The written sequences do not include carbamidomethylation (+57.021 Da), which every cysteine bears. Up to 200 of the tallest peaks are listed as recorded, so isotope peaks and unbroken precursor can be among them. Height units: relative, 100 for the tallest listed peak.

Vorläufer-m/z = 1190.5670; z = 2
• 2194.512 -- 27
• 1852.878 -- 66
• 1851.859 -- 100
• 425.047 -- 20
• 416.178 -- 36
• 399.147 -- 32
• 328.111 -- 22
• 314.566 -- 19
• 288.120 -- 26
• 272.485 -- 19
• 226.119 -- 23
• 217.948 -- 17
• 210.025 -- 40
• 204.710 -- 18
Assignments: int PQ 226.119, int SEA 288.120, b3-NH3 328.111, b4-NH3 399.147, b4 416.178, y18 1851.859
Plausible peptides:
#1 QSEALPQGTSASDESIGAYLAER (confidence 60%)
#2 none of these (confidence 40%)
Precursor neutral mass: 2379.119 Da

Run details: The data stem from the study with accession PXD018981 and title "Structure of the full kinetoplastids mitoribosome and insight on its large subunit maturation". Organisms in this study: Leishmania tarentolae and Trypanosoma cruzi cruzi. Enzyme: trypsin. Tandem mass spectra were obtained on Q Exactive by means of HCD fragmentation.